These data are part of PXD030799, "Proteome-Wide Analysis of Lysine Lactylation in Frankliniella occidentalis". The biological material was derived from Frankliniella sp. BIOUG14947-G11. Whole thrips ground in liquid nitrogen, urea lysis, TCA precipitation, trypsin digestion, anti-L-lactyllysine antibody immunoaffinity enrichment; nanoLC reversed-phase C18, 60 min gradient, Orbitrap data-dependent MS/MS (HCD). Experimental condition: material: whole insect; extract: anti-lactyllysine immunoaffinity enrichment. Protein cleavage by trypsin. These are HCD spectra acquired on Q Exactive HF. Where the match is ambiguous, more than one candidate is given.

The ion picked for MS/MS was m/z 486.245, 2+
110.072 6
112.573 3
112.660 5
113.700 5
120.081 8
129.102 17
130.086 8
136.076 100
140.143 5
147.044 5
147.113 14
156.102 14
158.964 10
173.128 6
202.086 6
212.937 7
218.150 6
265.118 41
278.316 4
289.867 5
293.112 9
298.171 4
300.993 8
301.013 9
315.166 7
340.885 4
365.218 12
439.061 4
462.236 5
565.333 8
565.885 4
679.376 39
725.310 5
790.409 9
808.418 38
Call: YENK(+72.02)FAK (highly likely, 90%)
Elemental formula: C45H66N10O14; Theoretical neutral mass: 970.4760 Da; Neutral mass: 970.475 Da
Assigned peaks:
mz,ion
136.076,immonium Y
265.118,a2
679.376,y5
808.418,y6
129.102,y1-H2O
147.113,y1
365.218,y3
790.409,y6-H2O
293.112,b2
120.081,immonium F
565.333,y4
130.086,y1-NH3
315.166,NK(+72.02) internal
218.150,y2
462.236,NK(+72.02)F internal